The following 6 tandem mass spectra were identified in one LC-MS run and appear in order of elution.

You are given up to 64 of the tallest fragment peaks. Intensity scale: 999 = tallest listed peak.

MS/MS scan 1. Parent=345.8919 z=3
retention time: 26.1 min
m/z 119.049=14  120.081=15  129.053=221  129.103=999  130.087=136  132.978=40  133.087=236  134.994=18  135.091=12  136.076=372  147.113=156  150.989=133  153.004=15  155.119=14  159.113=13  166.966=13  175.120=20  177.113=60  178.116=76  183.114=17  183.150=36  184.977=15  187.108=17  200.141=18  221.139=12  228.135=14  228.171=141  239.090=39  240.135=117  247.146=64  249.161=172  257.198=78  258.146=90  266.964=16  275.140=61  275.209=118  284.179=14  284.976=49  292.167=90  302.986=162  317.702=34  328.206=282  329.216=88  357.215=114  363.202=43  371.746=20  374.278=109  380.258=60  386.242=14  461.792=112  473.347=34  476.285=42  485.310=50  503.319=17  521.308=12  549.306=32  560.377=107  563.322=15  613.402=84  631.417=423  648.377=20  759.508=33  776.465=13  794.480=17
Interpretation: LYKASVVKK
Estimated confidence: confident, 99%
Formula: C49H86N12O12
Labelled peaks:
mz,ion
129.103,y1-H2O
631.417,y6
136.076,immonium Y
249.161,a2
147.113,y1
130.087,y1-NH3
275.209,y2
240.135,ASV-H2O internal
357.215,ASVV internal
461.792,y8++
374.278,y3
560.377,y5
258.146,ASV internal
613.402,y6-H2O
257.198,y2-H2O
380.258,y7++
363.202,YKA internal
476.285,b4
473.347,y4
759.508,y7
371.746,y7-NH3++
563.322,b5
386.242,KASV internal

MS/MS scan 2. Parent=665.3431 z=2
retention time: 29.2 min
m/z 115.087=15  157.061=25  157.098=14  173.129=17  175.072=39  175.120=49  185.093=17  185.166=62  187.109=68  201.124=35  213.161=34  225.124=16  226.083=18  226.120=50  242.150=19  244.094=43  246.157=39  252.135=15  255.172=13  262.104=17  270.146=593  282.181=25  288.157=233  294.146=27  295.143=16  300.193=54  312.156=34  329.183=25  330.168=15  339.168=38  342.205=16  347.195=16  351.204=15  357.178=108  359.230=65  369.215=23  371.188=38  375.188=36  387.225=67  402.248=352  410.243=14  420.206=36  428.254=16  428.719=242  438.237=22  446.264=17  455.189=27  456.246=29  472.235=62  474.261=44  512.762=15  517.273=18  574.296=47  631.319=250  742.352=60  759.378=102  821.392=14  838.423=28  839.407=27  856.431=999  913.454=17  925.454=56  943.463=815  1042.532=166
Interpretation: SSLVSPQGGDGVAR
Estimated confidence: confident, 99%
Formula: C54H92N18O21
Labelled peaks:
mz,ion
856.431,y9
943.463,y10
270.146,b3-H2O
402.248,y4
631.319,y7
428.719,y9++
288.157,b3
1042.532,y11
759.378,y8
187.109,VS internal
387.225,b4
359.230,a4
472.235,y10++
185.166,LV-CO internal
742.352,y8-NH3
925.454,y10-H2O
300.193,SLV internal
226.120,PQ internal
175.120,y1
574.296,y6
474.261,b5
175.072,b2
246.157,y2
371.188,y8-H2O++
420.206,y9-NH3++
201.124,SL internal
213.161,LV internal
456.246,b5-H2O
838.423,y9-H2O
455.189,PQGGD internal
839.407,y9-NH3
282.181,SLV-H2O internal
157.061,b2-H2O
369.215,b4-H2O
517.273,y5
446.264,a5
173.129,SL-CO internal
185.093,SP internal
512.762,y11-H2O++
157.098,GV internal

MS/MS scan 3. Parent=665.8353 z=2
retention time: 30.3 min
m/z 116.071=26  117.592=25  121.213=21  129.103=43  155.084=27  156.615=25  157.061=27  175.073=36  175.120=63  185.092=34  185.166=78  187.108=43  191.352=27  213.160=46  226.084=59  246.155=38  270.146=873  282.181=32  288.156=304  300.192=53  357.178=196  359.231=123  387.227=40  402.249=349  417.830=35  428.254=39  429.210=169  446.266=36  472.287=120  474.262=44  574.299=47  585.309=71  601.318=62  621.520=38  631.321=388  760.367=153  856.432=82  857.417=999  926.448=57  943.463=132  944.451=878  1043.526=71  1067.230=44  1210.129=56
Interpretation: SSLVSPQ[Deamidated]GGDGVAR
Estimated confidence: confident, 99%
Formula: C54H91N17O22
Labelled peaks:
mz,ion
857.417,y9
944.451,y10
270.146,b3-H2O
631.321,y7
402.249,y4
288.156,b3
429.210,y9++
760.367,y8
359.231,a4
185.166,LV-CO internal
1043.526,y11
175.120,y1
926.448,y10-H2O
300.192,SLV internal
574.299,y6
213.160,LV internal
474.262,b5
187.108,VS internal
387.227,b4
246.155,y2
175.073,b2
446.266,a5
185.092,SP internal
282.181,SLV-H2O internal
157.061,b2-H2O

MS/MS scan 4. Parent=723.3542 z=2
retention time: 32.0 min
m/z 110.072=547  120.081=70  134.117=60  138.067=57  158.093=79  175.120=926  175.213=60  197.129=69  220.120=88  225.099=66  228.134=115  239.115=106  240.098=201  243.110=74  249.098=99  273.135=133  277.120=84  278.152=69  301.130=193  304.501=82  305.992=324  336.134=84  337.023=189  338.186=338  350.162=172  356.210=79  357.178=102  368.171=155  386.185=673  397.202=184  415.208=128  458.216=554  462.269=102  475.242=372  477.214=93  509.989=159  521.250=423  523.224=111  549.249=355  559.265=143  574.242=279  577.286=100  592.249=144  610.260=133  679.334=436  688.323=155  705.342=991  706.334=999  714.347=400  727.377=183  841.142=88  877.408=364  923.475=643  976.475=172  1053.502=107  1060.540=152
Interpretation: EQQHSLFTHYR
Estimated confidence: confident, 99%
Formula: C64H92N20O19
Labelled peaks:
mz,ion
706.334,y5-NH3
175.120,y1
386.185,FTH internal
923.475,y7
458.216,y3-NH3
110.072,immonium H
714.347,p-H2O++
475.242,y3
549.249,FTHY internal
338.186,y2
240.098,b2-H2O
301.130,HY internal
368.171,FTH-H2O internal
1060.540,y8
592.249,b5-H2O
559.265,y4-NH3
610.260,b5
273.135,HY-CO internal
523.224,b4
239.115,TH internal
158.093,y1-NH3
120.081,immonium F
225.099,HS internal

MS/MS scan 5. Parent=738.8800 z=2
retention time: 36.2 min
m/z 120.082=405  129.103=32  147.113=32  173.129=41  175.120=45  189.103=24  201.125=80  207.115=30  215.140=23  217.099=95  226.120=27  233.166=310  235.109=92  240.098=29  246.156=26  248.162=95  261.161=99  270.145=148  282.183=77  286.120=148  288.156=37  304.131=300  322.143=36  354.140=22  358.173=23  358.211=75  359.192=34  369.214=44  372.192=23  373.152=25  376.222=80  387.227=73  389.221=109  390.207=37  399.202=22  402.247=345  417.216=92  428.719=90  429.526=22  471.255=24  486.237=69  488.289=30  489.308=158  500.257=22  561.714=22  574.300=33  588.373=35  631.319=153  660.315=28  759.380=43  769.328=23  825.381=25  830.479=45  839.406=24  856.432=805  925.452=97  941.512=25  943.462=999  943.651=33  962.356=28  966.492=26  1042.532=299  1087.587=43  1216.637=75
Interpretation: FSSLVSPQGGDGVAR
Estimated confidence: confident, 99%
Formula: C63H101N19O22
Labelled peaks:
mz,ion
943.462,y10
856.432,y9
120.082,immonium F
402.247,y4
304.131,b3-H2O
1042.532,y11
631.319,y7
270.145,SSL-H2O internal
925.452,y10-H2O
217.099,b2-H2O
235.109,b2
417.216,b4-H2O
428.719,y9++
201.125,SL internal
387.227,SSLV internal
175.120,y1
759.380,y8
173.129,SL-CO internal
288.156,SSL internal
322.143,b3
574.300,y6
207.115,a2
226.120,PQ internal
246.156,y2
839.406,y9-NH3

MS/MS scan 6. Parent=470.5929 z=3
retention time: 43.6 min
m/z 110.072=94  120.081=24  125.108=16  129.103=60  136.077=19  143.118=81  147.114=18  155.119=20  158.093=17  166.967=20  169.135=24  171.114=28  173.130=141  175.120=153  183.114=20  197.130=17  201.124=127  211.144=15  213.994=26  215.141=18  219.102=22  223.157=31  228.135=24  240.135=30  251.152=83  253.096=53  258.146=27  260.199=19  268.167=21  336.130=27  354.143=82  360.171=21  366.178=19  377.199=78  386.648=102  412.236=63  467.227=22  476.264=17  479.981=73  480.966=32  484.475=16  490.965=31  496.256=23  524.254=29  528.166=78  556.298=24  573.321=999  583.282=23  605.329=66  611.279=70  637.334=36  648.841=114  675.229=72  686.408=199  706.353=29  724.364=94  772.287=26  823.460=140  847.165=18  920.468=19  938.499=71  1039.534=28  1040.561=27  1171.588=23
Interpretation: LSGLTDHLPVAMR
Estimated confidence: confident, 99%
Formula: C61H104N18O18S
Labelled peaks:
mz,ion
573.321,y5
686.408,y6
175.120,y1
173.130,a2
823.460,y7
201.124,b2
648.841,y12++
724.364,b7
110.072,immonium H
251.152,HL internal
354.143,TDH internal
143.118,GL-CO internal
377.199,y3
938.499,y8
605.329,y11++
412.236,y7++
253.096,DH internal
223.157,HL-CO internal
240.135,b3-H2O
706.353,b7-H2O
171.114,GL internal
1039.534,y9
336.130,TDH-H2O internal
258.146,b3
556.298,y5-NH3
169.135,PV-CO internal
467.227,LTDH internal
268.167,PVA internal
360.171,y3-NH3
183.114,b2-H2O
366.178,DHL internal
920.468,y8-H2O
215.141,LT internal
476.264,y4
197.130,PV internal
158.093,y1-NH3
211.144,LP internal

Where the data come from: The sample was prepared from Homo sapiens. The spectra were recorded with HCD fragmentation.